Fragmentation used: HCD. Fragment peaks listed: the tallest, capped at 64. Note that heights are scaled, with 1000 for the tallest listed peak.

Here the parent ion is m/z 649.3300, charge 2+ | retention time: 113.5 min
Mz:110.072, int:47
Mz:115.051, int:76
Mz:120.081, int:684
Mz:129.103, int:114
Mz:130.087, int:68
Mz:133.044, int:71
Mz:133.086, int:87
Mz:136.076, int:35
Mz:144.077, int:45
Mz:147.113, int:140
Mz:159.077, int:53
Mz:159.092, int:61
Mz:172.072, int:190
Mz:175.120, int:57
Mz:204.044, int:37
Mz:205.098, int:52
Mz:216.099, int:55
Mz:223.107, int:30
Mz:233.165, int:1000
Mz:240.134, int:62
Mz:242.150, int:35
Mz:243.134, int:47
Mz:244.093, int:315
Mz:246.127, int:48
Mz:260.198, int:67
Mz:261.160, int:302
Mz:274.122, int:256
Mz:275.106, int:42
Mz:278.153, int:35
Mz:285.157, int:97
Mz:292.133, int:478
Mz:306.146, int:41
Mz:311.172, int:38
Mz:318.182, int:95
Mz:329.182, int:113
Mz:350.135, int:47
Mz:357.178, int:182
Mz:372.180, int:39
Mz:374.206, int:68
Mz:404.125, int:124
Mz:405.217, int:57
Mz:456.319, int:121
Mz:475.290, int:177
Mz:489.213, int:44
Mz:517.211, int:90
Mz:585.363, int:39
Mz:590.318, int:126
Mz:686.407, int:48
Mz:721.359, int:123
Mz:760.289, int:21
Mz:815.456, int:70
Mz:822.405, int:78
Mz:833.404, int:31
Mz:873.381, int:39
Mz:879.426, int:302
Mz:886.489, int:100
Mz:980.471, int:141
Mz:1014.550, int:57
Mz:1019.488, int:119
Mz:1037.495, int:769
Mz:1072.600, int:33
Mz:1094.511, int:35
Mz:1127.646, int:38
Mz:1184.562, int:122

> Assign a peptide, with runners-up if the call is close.
IFGTGTMDSQIK
Est. probability: 99%

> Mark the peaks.
120.081  Imm-F
129.103  y(1)-H2O
130.087  y(1)-NH3
147.113  y(1)
159.077  int(GT)
205.098  int(FG)
216.099  int(SQ)
233.165  a(2)
242.150  int(QI)
260.198  y(2)
261.160  b(2)
306.146  int(FGT)
311.172  int(SQI-H2O)
318.182  b(3)
329.182  int(SQI)
475.290  y(4)
590.318  y(5)
721.359  y(6)
822.405  y(7)
879.426  y(8)
980.471  y(9)
1019.488  y(10)-H2O
1037.495  y(10)
1184.562  y(11)